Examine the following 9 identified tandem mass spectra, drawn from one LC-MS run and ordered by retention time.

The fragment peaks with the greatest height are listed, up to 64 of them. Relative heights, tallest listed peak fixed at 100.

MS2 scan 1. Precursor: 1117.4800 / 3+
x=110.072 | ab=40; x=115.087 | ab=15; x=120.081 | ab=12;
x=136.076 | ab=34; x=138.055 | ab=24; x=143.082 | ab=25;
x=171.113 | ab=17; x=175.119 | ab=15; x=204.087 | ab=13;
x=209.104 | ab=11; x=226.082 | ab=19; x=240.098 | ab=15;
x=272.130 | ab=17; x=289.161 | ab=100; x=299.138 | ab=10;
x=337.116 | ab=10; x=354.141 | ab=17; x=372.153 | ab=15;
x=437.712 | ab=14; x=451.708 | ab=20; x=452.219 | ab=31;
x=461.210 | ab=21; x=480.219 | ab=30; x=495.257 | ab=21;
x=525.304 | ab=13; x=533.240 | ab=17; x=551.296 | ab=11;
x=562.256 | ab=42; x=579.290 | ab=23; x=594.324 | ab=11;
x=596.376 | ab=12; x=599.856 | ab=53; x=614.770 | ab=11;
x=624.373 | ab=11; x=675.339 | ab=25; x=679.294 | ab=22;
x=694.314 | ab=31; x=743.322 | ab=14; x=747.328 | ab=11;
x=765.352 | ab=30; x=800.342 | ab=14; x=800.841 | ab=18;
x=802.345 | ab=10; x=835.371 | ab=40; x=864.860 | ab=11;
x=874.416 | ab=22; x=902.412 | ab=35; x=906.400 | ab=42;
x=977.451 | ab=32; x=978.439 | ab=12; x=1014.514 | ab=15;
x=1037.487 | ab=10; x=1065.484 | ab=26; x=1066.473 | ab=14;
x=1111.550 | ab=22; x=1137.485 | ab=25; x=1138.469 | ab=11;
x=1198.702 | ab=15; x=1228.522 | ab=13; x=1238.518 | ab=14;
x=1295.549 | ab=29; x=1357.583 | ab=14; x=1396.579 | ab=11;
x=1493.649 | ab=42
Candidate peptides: {"AAEAHVDAHYYEQNEQPTGTC(cam)AAC(cam)ITGDNR at M+1": "90%"}
Molecular formula: C137H205N43O52S2
Theoretical neutral mass: 3348.4160 Da
Explained intensity: 72%
Cleavages seen: 25 of 29
From protein: Adenosine kinase (ADK, P55263)
Peak assignments: imm(H) at 110.072, a2 at 115.087, imm(Y) at 136.076, b2 at 143.082, y1 at 175.119, internal-AH at 209.104, y2-NH3 at 272.130, y2 at 289.161, internal-EQN-H2O at 354.141, internal-EQN at 372.153, b9^2+ at 451.708, y4 at 461.210, b5 at 480.219, b10^2+ at 533.240, a6 at 551.296, y5 at 562.256, b6 at 579.290, b11^2+ at 614.770, y6 at 675.339, b12^2+ at 679.294, b7 at 694.314, b13^2+ at 743.322, y14^2+ at 747.328, b8 at 765.352, b14^2+ at 800.342, b14^2+ isotope at 800.841, y15-H2O^2+ at 802.345, y7 at 835.371, b15^2+ at 864.860, a9 at 874.416, b9 at 902.412, y8 at 906.400, y9 at 977.451, b10 at 1065.484, y10 at 1137.485, b11 at 1228.522, y11 at 1238.518, y12 at 1295.549, b12 at 1357.583, y13 at 1396.579, y14 at 1493.649

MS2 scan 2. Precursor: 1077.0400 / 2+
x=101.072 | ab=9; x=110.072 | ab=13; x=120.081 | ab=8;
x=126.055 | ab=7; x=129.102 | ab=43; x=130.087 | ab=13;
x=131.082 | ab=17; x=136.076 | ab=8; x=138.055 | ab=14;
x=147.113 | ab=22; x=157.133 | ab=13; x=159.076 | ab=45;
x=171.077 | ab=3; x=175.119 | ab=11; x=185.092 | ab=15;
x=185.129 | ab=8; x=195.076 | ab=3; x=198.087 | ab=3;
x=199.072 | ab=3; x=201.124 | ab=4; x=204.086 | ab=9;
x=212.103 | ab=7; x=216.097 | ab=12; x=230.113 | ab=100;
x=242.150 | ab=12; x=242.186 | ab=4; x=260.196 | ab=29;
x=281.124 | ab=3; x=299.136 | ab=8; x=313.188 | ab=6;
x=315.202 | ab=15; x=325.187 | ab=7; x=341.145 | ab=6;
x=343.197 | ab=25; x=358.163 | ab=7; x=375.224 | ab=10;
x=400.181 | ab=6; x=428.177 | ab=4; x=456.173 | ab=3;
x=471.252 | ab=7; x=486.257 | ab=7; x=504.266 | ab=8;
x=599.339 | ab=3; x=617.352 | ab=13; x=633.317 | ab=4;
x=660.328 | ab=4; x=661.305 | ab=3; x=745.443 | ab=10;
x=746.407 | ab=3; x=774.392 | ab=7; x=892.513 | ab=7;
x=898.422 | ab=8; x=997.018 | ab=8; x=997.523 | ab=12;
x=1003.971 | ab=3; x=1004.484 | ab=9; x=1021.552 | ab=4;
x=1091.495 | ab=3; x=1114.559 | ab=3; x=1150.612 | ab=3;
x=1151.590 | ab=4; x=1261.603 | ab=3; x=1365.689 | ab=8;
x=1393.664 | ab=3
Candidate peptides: {"SAALQSTQSQEEFKLEDLK at M+1": "85%"}
Molecular formula: C92H150N24O35
Theoretical neutral mass: 2151.0695 Da
Explained intensity: 71%
Cleavages seen: 13 of 18
From protein: Axin interactor, dorsalization-associated protein (AIDA, Q96BJ3)
Peak assignments: imm(Q) at 101.072, imm(F) at 120.081, y1-H2O at 129.102, y1-NH3 at 130.087, a2 at 131.082, y1 at 147.113, internal-AL-CO at 157.133, b2 at 159.076, internal-AL at 185.129, internal-QS-H2O at 198.087, b3-H2O at 212.103, internal-QS at 216.097, b3 at 230.113, internal-LQ at 242.150, y2-H2O at 242.186, y2 at 260.196, internal-ALQ at 313.188, a4 at 315.202, b4-H2O at 325.187, b4 at 343.197, internal-LED at 358.163, y3 at 375.224, b5 at 471.252, y4-H2O at 486.257, y4 at 504.266, y5-H2O at 599.339, y5 at 617.352, y6 at 745.443, y7 at 892.513, y8 at 1021.552, y11 at 1365.689

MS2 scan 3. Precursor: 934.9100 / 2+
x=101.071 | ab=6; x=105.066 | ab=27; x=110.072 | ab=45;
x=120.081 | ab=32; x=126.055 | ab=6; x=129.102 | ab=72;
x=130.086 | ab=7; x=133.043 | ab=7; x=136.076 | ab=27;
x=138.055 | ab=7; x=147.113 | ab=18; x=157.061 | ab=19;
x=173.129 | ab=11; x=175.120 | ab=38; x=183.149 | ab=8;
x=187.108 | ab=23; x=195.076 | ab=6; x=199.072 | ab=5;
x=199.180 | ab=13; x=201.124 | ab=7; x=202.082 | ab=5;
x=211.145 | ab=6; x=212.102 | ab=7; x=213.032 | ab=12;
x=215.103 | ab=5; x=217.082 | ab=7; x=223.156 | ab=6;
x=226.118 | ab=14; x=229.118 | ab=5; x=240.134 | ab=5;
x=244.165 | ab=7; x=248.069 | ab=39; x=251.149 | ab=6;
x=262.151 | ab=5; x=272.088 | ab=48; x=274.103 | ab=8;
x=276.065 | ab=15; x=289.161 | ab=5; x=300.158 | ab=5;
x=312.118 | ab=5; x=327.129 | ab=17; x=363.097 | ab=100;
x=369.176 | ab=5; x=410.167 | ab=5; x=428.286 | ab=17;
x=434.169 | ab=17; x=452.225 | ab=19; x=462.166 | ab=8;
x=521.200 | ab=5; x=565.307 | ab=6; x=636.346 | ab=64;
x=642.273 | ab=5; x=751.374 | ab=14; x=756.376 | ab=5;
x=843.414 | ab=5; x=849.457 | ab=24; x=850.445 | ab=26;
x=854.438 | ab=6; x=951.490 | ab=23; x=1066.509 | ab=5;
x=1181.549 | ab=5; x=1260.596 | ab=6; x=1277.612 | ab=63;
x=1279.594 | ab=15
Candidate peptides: {"SC(cam)DVEPNDTVDALYNR at M+1": "90%"}
Molecular formula: C76H118N22O31S
Theoretical neutral mass: 1866.8054 Da
Explained intensity: 55%
Cleavages seen: 13 of 15
From protein: Mitochondrial 10-formyltetrahydrofolate dehydrogenase (ALDH1L2, Q3SY69)
Peak assignments: imm(C(cam)) at 133.043, imm(Y) at 136.076, internal-TV-CO at 173.129, y1 at 175.120, internal-DV-CO at 187.108, internal-DT-H2O at 199.072, internal-TV at 201.124, internal-PN at 212.102, internal-DV at 215.103, internal-DT at 217.082, internal-VE at 229.118, b2 at 248.069, internal-C(cam)D at 276.065, y2 at 289.161, internal-DAL at 300.158, internal-PND at 327.129, b3 at 363.097, a4 at 434.169, y3 at 452.225, b4 at 462.166, y4 at 565.307, y5 at 636.346, internal-PNDTVD at 642.273, y6 at 751.374, y7 at 850.445, y8 at 951.490, y9 at 1066.509, y11-NH3 at 1260.596, y11 at 1277.612

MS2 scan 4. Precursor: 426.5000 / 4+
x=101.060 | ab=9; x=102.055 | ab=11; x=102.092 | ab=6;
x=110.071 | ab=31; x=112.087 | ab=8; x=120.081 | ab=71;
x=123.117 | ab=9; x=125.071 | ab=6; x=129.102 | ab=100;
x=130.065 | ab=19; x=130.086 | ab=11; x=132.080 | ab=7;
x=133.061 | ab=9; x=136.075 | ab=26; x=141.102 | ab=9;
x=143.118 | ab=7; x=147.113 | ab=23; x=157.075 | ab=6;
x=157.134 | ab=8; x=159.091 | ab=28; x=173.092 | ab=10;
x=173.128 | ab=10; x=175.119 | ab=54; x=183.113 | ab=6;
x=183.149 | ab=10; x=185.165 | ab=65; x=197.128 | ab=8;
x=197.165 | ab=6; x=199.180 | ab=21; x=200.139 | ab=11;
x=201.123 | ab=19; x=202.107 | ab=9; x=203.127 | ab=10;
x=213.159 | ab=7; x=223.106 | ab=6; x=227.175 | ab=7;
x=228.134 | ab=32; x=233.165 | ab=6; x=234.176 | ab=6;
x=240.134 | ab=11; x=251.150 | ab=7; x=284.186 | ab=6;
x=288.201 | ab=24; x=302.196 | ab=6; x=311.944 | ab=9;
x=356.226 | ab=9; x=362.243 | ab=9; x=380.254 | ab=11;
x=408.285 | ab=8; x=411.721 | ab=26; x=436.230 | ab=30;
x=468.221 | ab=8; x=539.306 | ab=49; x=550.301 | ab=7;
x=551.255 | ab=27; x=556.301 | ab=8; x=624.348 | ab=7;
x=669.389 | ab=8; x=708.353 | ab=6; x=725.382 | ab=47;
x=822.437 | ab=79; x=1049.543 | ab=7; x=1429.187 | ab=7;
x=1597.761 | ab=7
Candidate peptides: {"LVAEKLNIPWNHIR": "99%"}
Molecular formula: C79H127N23O19
Theoretical neutral mass: 1701.9679 Da
Precursor mass error: +1.8 ppm
Explained intensity: 39%
Cleavages seen: 6 of 13
From protein: L-aminoadipate-semialdehyde dehydrogenase-phosphopantetheinyl transferase (AASDHPPT, Q9NRN7)
Peak assignments: imm(E) at 102.055, imm(H) at 110.071, imm(R-NH3) at 112.087, imm(W) at 159.091, y1 at 175.119, a2 at 185.165, b2 at 213.159, y2 at 288.201, internal-KLN at 356.226, y6^2+ at 411.721, y4 at 539.306, y5-NH3 at 708.353, y5 at 725.382, y6 at 822.437

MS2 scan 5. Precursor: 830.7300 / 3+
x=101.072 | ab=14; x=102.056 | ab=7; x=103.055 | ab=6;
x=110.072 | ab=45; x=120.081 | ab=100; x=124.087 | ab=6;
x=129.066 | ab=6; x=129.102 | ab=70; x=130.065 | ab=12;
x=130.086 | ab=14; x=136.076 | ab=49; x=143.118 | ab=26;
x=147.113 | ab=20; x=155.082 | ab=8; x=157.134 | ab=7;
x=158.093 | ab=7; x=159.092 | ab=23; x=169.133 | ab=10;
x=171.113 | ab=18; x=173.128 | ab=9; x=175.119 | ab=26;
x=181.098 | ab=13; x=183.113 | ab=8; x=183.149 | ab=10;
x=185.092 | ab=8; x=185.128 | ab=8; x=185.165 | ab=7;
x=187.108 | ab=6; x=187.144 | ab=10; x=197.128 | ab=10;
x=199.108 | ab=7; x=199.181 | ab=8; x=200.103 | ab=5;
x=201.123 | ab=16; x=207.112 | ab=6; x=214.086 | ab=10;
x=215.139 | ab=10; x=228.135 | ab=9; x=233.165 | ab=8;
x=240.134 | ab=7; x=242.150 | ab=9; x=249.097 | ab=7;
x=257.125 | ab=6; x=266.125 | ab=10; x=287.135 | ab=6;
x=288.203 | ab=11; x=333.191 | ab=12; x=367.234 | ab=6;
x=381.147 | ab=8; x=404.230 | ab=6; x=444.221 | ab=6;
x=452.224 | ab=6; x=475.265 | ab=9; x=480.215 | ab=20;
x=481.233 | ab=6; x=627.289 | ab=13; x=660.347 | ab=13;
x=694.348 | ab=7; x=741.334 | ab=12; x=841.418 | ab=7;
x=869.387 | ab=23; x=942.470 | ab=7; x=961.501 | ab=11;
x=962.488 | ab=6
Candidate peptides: {"HQDVFNQPTLN(deam)SFMGLGQAAWK": "85%", "HQDVFNQPTLNSFMGLGQAAWK at M+1": "5%"}
Molecular formula: C112H164N30O33S
Theoretical neutral mass: 2489.1798 Da
Precursor mass error: -4.7 ppm
Explained intensity: 51%
Cleavages seen: 12 of 21
From protein: Fumarylacetoacetase (FAH, P16930)
Peak assignments for the first candidate: imm(Q) at 101.072, imm(H) at 110.072, imm(F) at 120.081, y1-H2O at 129.102, y1-NH3 at 130.086, y1 at 147.113, imm(W) at 159.092, internal-GLG at 228.135, b2-NH3 at 249.097, internal-GQA at 257.125, b2 at 266.125, y2 at 333.191, b3 at 381.147, y3 at 404.230, a4 at 452.224, y4 at 475.265, b4 at 480.215, b5 at 627.289, y6 at 660.347, b6 at 741.334, b7 at 869.387, y9 at 961.501

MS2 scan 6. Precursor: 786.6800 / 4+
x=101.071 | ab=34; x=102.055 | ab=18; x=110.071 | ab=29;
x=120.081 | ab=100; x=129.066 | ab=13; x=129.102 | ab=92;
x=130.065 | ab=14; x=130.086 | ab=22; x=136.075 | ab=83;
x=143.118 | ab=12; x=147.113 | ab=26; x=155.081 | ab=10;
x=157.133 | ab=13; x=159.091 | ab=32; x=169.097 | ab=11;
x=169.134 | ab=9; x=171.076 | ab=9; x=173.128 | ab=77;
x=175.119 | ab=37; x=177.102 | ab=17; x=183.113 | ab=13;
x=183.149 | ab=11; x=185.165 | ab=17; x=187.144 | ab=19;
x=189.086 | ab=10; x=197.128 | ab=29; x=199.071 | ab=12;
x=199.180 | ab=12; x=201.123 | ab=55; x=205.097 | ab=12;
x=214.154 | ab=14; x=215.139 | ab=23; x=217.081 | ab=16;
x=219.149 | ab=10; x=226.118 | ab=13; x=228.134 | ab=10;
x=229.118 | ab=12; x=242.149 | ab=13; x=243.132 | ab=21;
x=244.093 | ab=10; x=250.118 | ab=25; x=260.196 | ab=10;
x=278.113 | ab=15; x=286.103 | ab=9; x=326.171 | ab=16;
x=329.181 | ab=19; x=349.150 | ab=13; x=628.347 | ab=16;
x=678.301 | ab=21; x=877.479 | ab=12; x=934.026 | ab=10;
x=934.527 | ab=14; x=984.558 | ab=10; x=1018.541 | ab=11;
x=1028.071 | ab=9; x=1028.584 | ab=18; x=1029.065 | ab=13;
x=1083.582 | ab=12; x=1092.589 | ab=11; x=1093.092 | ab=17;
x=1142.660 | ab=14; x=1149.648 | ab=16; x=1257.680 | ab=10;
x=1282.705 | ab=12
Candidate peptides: {"TVQLTSSELESTLETLKAENQPIRDVLK at M+1": "90%"}
Molecular formula: C135H232N36O49
Theoretical neutral mass: 3141.6769 Da
Explained intensity: 36%
Cleavages seen: 10 of 27
From protein: Leucine-rich PPR motif-containing protein, mitochondrial (LRPPRC, P42704)
Peak assignments: imm(Q) at 101.071, imm(E) at 102.055, y1-H2O at 129.102, y1-NH3 at 130.086, y1 at 147.113, a2 at 173.128, b2-H2O at 183.113, b2 at 201.123, y2 at 260.196, b3 at 329.181, y15^2+ at 877.479, y16^2+ at 934.026, y16^2+ isotope at 934.527, y17^2+ at 984.558, y18^2+ at 1028.071, y19-H2O^2+ at 1083.582, y19^2+ at 1092.589, y19^2+ isotope at 1093.092, y11 at 1282.705

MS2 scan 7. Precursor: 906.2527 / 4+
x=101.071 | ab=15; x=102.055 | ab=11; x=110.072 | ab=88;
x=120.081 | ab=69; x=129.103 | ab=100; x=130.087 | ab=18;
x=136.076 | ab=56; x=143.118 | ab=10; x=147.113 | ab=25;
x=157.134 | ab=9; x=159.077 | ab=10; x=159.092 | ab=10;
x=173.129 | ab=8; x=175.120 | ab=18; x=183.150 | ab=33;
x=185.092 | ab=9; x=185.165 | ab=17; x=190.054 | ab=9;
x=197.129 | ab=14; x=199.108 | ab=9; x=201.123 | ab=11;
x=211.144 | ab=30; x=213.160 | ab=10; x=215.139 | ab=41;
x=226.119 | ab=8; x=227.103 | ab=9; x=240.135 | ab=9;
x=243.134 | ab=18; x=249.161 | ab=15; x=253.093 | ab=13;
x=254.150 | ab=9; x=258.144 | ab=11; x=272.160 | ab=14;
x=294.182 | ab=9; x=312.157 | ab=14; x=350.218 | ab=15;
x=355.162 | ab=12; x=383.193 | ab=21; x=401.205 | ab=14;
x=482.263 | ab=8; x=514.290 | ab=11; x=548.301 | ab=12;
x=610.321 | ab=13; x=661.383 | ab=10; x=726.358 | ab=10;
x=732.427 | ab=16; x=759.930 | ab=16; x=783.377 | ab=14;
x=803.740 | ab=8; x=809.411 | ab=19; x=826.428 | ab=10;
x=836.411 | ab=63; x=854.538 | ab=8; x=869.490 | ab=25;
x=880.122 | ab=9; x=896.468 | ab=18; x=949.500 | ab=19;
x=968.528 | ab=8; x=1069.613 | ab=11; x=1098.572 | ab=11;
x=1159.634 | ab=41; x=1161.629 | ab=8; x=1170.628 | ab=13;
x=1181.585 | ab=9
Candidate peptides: {"ELSALVKLPSGEDYNLKLELLHPIIPEQSTFK": "90%"}
Molecular formula: C167H269N39O50
Theoretical neutral mass: 3620.9706 Da
Precursor mass error: +3.1 ppm
Explained intensity: 70%
Cleavages seen: 11 of 31
From protein: Protein SGT1 homolog (SUGT1, Q9Y2Z0)
Peak assignments: imm(Q) at 101.071, a1 at 102.055, imm(H) at 110.072, imm(F) at 120.081, y1-H2O at 129.103, y1-NH3 at 130.087, imm(Y) at 136.076, y1 at 147.113, internal-SA at 159.077, internal-LS-CO at 173.129, internal-LP-CO at 183.150, internal-PS at 185.092, internal-LV-CO at 185.165, internal-PE-CO at 199.108, internal-LS at 201.123, internal-LP at 211.144, internal-LV at 213.160, a2 at 215.139, internal-PE at 227.103, b2 at 243.134, internal-LSA-H2O at 254.150, internal-LSA at 272.160, y2 at 294.182, b3-H2O at 312.157, internal-PEQ at 355.162, b4-H2O at 383.193, b4 at 401.205, y4 at 482.263, b5 at 514.290, y5 at 610.321, y7 at 836.411, b8 at 854.538, y8 at 949.500, y10 at 1159.634

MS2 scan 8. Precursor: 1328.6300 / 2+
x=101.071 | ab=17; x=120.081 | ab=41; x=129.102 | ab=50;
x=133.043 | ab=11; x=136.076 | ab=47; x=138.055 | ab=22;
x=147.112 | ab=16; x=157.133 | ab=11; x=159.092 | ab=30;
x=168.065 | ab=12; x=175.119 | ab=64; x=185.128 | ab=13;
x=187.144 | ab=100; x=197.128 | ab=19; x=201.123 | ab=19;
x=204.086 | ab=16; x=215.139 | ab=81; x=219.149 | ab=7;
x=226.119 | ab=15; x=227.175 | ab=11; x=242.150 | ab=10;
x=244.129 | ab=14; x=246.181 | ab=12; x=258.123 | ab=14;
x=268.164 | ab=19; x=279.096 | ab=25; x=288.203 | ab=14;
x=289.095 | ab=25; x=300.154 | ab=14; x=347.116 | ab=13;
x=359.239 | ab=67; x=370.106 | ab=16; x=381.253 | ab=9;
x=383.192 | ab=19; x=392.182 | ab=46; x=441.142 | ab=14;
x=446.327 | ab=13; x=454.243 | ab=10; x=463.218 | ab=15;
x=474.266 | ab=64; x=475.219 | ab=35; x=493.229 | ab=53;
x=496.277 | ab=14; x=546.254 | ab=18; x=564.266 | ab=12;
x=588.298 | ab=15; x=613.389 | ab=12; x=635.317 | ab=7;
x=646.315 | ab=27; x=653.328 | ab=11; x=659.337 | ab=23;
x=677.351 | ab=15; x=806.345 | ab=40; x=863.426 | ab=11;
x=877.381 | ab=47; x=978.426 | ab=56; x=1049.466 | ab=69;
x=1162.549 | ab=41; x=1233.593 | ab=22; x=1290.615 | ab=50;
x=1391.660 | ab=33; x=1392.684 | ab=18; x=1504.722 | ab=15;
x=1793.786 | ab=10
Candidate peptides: {"TIYDIAWC(cam)QLTGALATAC(cam)GDDAIR at M+1": "85%"}
Molecular formula: C114H179N31O38S2
Theoretical neutral mass: 2654.2469 Da
Explained intensity: 75%
Cleavages seen: 17 of 23
From protein: Probable cytosolic iron-sulfur protein assembly protein CIAO1 (CIAO1, O76071)
Peak assignments: imm(Q) at 101.071, imm(C(cam)) at 133.043, imm(Y) at 136.076, internal-IA-CO at 157.133, imm(W) at 159.092, y1 at 175.119, internal-IA at 185.128, a2 at 187.144, b2-H2O at 197.128, b2 at 215.139, internal-ATA-H2O at 226.119, internal-QL at 242.150, internal-ATA at 244.129, internal-AW at 258.123, internal-YD at 279.096, y2 at 288.203, internal-C(cam)Q at 289.095, internal-DIA at 300.154, internal-WC(cam) at 347.116, y3 at 359.239, internal-IYD at 392.182, internal-YDIA at 463.218, y4 at 474.266, b4-H2O at 475.219, b4 at 493.229, b5-H2O at 588.298, y6 at 646.315, b6-H2O at 659.337, b6 at 677.351, y7 at 806.345, b7 at 863.426, y8 at 877.381, y9 at 978.426, y10 at 1049.466, y11 at 1162.549, y12 at 1233.593, y13 at 1290.615, y14 at 1391.660

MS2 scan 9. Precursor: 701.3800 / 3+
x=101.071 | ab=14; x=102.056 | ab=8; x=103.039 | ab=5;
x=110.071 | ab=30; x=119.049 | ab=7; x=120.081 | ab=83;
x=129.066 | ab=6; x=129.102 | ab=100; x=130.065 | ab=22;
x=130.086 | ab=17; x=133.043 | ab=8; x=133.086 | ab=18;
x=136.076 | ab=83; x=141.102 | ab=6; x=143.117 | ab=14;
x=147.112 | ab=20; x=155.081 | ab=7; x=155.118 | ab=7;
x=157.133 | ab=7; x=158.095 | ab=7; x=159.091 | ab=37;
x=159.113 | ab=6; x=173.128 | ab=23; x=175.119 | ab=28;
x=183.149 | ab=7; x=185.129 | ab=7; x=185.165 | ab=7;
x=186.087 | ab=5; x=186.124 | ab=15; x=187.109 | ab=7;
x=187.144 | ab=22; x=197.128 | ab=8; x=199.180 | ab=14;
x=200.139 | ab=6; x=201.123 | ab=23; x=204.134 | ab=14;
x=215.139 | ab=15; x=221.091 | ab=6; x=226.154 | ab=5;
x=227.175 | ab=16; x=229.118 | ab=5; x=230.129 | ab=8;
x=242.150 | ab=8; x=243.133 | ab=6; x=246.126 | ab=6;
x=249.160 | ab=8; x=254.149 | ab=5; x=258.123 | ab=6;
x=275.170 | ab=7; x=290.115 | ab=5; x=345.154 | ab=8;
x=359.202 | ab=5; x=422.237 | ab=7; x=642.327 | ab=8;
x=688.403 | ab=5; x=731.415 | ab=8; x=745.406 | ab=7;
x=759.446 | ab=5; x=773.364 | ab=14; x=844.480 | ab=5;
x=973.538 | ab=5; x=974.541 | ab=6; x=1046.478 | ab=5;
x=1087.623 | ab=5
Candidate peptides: {"YGSIPKLILAC(cam)IMGYFAGK": "99%"}
Molecular formula: C99H156N22O24S2
Theoretical neutral mass: 2101.1104 Da
Precursor mass error: +3.7 ppm
Explained intensity: 44%
Cleavages seen: 8 of 18
From protein: OCIA domain-containing protein 1 (OCIAD1, Q9NX40)
Peak assignments: imm(F) at 120.081, y1-H2O at 129.102, y1-NH3 at 130.086, imm(C(cam)) at 133.043, imm(Y) at 136.076, y1 at 147.112, y2-H2O at 186.124, y2-NH3 at 187.109, y2 at 204.134, b2 at 221.091, y3 at 275.170, b3-H2O at 290.115, y4 at 422.237, y6 at 642.327, y7 at 773.364, y9 at 1046.478

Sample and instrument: Taxonomy: Homo sapiens. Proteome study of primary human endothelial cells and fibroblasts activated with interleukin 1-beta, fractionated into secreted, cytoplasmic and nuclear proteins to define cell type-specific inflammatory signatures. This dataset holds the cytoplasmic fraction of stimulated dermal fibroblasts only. Experimental condition: material: primary fibroblasts; treatment: interleukin 1-beta; extract: cytoplasmic fraction; method: Q Exactive, data-dependent, label-free. Digestion protease: trypsin. Fragmentation = HCD.